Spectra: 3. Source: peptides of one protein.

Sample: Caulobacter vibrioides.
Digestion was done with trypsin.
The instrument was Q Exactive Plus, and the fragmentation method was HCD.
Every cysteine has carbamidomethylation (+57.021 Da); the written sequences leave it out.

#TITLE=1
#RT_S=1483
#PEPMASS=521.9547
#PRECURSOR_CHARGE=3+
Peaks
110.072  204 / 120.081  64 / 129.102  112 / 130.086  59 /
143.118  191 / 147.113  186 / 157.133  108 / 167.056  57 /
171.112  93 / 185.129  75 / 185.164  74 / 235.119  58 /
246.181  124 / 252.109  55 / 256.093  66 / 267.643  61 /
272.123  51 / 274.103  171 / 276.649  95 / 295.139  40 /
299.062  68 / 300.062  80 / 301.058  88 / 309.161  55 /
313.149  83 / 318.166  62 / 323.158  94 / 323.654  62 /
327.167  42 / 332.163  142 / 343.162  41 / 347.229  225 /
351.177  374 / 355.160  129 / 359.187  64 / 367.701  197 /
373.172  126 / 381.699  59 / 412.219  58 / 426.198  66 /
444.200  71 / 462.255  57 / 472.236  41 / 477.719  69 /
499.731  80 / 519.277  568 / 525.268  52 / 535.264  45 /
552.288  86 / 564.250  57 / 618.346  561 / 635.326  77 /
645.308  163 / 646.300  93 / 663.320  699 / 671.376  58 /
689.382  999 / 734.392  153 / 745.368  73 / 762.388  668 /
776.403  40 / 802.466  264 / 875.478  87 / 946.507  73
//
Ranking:
1. VNHPSQVLAVGDTVK (high)
Labelled peaks:
110.072 Imm-H
129.102 y(1)-H2O
130.086 y(1)-NH3
143.118 AV-CO internal
147.113 y(1)
157.133 LA-CO internal
171.112 AV internal
185.129 LA internal
235.119 HP internal
246.181 y(2)
252.109 NH internal
256.093 GDT-H2O internal
272.123 VGD internal
274.103 GDT internal
295.139 PSQ-H2O internal
313.149 PSQ internal
323.158 b(6)-H2O(2+)
323.654 b(6)-NH3(2+)
332.163 b(6)(2+)
343.162 AVGD internal
347.229 y(3)
351.177 b(3)
373.172 VGDT internal
381.699 b(7)(2+)
412.219 PSQV internal
462.255 y(4)
519.277 y(5)
535.264 b(5)
618.346 y(6)
635.326 a(6)
645.308 b(6)-H2O
646.300 b(6)-NH3
663.320 b(6)
671.376 y(7)-H2O
689.382 y(7)
734.392 a(7)
745.368 b(7)-NH3
762.388 b(7)
802.466 y(8)
875.478 b(8)
946.507 b(9)

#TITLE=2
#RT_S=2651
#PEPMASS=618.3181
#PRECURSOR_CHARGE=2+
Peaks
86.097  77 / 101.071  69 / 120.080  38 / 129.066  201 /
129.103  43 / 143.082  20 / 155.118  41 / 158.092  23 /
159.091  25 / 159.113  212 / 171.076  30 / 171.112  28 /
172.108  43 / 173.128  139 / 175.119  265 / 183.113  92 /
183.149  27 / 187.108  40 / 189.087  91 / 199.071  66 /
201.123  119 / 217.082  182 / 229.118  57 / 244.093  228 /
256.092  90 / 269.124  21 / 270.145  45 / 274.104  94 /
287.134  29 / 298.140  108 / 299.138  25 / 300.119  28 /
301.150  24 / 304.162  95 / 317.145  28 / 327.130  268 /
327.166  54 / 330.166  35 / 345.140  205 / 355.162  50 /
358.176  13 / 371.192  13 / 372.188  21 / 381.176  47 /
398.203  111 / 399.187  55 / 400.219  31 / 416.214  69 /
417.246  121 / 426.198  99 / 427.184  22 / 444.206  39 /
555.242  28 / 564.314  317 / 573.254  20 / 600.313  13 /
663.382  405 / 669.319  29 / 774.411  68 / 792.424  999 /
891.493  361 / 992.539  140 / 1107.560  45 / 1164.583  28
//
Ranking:
1. AGDTVEVFLER (high)
Labelled peaks:
86.097 Imm-L/I
101.071 a(2)
120.080 Imm-F
129.066 b(2)
158.092 y(1)-NH3
173.128 TV-CO internal
175.119 y(1)
183.113 TV-H2O internal
189.087 DT-CO internal
199.071 DT-H2O internal
201.123 TV internal
217.082 DT internal
229.118 VE internal
244.093 b(3)
256.092 GDT-H2O internal
274.104 GDT internal
287.134 y(2)-NH3
304.162 y(2)
317.145 a(4)
327.130 b(4)-H2O
330.166 TVE internal
345.140 b(4)
400.219 y(3)-NH3
416.214 a(5)
417.246 y(3)
426.198 b(5)-H2O
444.206 b(5)
555.242 b(6)-H2O
564.314 y(4)
573.254 b(6)
663.382 y(5)
774.411 y(6)-H2O
792.424 y(6)
891.493 y(7)
992.539 y(8)
1107.560 y(9)
1164.583 y(10)

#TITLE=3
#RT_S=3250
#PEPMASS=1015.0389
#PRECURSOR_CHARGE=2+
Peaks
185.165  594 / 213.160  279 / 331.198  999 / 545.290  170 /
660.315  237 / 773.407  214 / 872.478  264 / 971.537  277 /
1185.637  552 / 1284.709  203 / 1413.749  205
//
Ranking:
1. IVSTSQEVDVVVLDVDPSK (high)
Labelled peaks:
185.165 a(2)
213.160 b(2)
331.198 y(3)
545.290 y(5)
660.315 y(6)
773.407 y(7)
872.478 y(8)
971.537 y(9)
1185.637 y(11)
1284.709 y(12)
1413.749 y(13)

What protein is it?
30S ribosomal protein S1 (CCNA_03702, A0A0H3CCW5).

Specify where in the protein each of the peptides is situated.
AGDTVEVFLER (74-84), VNHPSQVLAVGDTVK (238-252), IVSTSQEVDVVVLDVDPSK (331-349).

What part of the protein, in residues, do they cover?
8% of the sequence (45 out of 569 residues).